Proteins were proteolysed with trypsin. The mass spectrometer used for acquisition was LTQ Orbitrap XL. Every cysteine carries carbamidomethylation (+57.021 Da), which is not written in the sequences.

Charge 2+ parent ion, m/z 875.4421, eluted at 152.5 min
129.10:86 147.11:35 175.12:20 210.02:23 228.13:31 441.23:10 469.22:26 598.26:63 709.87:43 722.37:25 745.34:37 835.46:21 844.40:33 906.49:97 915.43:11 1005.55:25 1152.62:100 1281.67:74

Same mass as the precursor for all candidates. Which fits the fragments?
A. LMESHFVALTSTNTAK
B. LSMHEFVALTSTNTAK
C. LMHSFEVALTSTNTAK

Result: B, LSMHEFVALTSTNTAK.

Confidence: 99%
Assignments: 147.11 (y1 +K); 722.37 (y7); 835.46 (y8 +L); 906.49 (y9 +A); 1005.55 (y10 +V); 1152.62 (y11 +F); 1281.67 (y12 +E); 709.87 (y13^2 +H); 469.22 (b4); 598.26 (b5 +E); 745.34 (b6 +F); 844.40 (b7 +V); 915.43 (b8 +A); 129.10 (y1-H2O); 441.23 (a4)